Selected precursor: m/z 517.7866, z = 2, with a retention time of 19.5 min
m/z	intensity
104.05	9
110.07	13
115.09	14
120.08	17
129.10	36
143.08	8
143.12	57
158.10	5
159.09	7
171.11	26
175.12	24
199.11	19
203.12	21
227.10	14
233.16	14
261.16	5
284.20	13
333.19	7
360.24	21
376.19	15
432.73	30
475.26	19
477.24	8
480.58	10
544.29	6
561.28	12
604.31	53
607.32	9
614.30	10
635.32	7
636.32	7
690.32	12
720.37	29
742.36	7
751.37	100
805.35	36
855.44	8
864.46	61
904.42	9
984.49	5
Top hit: GILFEDGKR (0.99)
Modifications: none
Calculated mass: 1033.5556 Da
Precursor mass error: +2.9 ppm
Matched intensity: 58%
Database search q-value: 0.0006
Protein match: Glycoside hydrolase family 31 (Amuc_1008, B2UQU9)
Position in protein: 298-306
Organism: Akkermansia muciniphila
Neutral mass: 1033.559 Da
Order not shown by the fragments: G1-I2, G7-K8
Assigned peaks:
immonium F: 120.08
a2: 143.12
b2: 171.11
y1: 175.12
internal LF-CO: 233.16
internal LF: 261.16
b3: 284.20
y3: 360.24
y6^2: 376.19
y7^2: 432.73
y4: 475.26
y5: 604.31
y6: 751.37
y7: 864.46

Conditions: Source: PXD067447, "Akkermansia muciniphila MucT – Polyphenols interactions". Organism: Akkermansia muciniphila ATCC BAA-835. Sample details: strain: MucT (ATCC BAA-835); material: cells; medium: basal medium; treatment: vehicle control; time: 12 h. Proteolytic enzyme: trypsin. Spectra from Orbitrap Exploris 480, fragmentation method HCD.